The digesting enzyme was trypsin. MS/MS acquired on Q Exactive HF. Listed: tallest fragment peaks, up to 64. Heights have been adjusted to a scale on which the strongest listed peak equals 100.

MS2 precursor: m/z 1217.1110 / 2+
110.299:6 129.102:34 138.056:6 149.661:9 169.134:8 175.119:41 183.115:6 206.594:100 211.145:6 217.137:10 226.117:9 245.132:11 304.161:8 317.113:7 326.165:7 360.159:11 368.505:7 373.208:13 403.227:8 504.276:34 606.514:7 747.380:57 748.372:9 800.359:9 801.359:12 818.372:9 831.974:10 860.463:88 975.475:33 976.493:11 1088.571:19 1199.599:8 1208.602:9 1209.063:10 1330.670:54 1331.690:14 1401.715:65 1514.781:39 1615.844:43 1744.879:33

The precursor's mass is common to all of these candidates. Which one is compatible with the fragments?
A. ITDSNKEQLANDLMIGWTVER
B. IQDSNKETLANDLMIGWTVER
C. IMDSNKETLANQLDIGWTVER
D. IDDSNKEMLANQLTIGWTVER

C - IMDSNKETLANQLDIGWTVER.

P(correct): 0.99
Peaks accounted for: y1 175.119, a2 217.137, b2 245.132, y2 304.161, b3 360.159, y3 403.227, y4 504.276, y6 747.380, b7-H2O 800.359, b7 818.372, y7 860.463, y8 975.475, y9 1088.571, y10-NH3 1199.599, prec-NH3²⁺ 1208.602, y11 1330.670, y12 1401.715, y13 1514.781, y14 1615.844, y15 1744.879